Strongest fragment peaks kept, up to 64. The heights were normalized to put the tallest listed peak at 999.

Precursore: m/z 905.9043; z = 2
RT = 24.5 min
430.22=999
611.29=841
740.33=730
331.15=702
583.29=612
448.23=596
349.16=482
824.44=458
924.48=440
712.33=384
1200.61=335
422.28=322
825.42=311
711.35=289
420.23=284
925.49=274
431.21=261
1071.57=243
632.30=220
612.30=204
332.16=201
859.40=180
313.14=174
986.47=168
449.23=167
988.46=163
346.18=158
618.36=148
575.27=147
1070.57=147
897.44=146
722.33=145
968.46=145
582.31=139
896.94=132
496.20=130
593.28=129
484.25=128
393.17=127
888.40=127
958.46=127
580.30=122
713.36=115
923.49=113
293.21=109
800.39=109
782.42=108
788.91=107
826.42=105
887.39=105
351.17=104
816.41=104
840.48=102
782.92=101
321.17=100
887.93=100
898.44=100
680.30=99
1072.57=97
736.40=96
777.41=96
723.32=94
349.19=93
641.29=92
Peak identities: 583.29 y4, 712.33 y5 +E, 825.42 y6 +L, 924.48 y7 +V, 1071.57 y8 +F, 1200.61 y9 +E, 782.42 y12++ +TVY, 349.16 b3 +C[Carbamidomethyl]ST, 448.23 b4 +V, 611.29 b5 +Y, 740.33 b6 +E, 887.39 b7 +F, 986.47 b8 +V, 331.15 b3-H2O, 430.22 b4-H2O, 593.28 b5-H2O, 722.33 b6-H2O, 968.46 b8-H2O, 321.17 a3, 420.23 a4, 859.40 a7, 958.46 a8, 896.94 precursor-H2O++, 431.21 b4-H2O M+1, 449.23 b4 M+1, 612.30 b5 M+1, 713.36 y5 M+1, 826.42 y6 M+1, 925.49 y7 M+1, 1072.57 y8 M+1
Peptide: C[Carbamidomethyl]STVYEFVLEC[Carbamidomethyl]FQ[Deamidated]K (fairly confident, 90%)
Molecular formula: C81H119N17O26S2
Error: -0.7 ppm
Share of listed intensity explained: 66%
Backbone bonds with an ion: 9 of 13
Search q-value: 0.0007
Protein match: Long-chain-fatty-acid--CoA ligase 1 (FAA1, P30624)
Taxon: Saccharomyces cerevisiae

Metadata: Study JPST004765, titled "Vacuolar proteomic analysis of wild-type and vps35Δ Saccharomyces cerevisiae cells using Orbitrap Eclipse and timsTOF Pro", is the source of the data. Sample from Saccharomyces cerevisiae. The sample: strain: BY4741; material: isolated vacuoles; genotype: vps35 deletion; time: stationary phase. Enzymatic digestion was performed using trypsin. Fragment tolerance: 0.5 m/z.